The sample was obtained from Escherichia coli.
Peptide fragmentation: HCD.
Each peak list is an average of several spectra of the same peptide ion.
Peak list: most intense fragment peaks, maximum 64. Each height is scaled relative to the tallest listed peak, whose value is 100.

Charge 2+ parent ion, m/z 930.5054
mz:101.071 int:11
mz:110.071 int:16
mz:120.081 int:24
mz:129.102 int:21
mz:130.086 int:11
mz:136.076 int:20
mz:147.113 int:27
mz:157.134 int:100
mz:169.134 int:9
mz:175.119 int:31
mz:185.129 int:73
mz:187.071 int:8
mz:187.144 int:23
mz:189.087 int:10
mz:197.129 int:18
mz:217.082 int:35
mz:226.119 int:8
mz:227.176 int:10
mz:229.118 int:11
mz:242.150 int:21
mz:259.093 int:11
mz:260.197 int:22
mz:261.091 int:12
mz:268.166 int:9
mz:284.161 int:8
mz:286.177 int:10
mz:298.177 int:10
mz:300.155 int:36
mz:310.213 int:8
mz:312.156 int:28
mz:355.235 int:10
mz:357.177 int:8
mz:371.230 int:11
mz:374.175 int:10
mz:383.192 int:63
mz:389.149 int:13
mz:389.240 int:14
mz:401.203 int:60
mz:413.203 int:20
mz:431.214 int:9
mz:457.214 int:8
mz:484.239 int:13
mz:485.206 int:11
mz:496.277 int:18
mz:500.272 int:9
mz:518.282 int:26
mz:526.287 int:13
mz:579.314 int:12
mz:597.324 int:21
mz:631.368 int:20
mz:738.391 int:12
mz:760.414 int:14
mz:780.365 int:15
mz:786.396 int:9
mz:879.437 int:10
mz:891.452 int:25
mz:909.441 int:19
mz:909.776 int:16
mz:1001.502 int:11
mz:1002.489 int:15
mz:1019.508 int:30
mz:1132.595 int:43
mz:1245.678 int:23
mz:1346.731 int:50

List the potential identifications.
* AIDTITLLQMEIEELK: 99%

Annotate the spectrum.
157.13 a2 | 185.13 b2 | 383.19 b4-H2O | 401.20 b4 | 1346.73 y11 | 1132.60 y9 | 300.16 b3 | 217.08 internal DT | 1019.51 y8 | 147.11 y1 | 518.28 y4 | 891.45 y7 | 1245.68 y10 | 260.20 y2 | 129.10 y1-H2O | 242.15 internal LQ | 597.32 b6-H2O | 631.37 y5 | 496.28 b5-H2O | 1002.49 y8-NH3 | 389.24 y3 | 760.41 y6 | 389.15 internal QME | 261.09 internal ME | 130.09 y1-NH3 | 1001.50 y8-H2O | 371.23 y3-H2O | 101.07 Imm-Q | 259.09 internal EE | 229.12 internal ID | 189.09 internal DT-CO | 374.18 internal MEI | 227.18 internal LL | 355.24 internal LLQ | 431.21 internal DTIT | 500.27 y4-H2O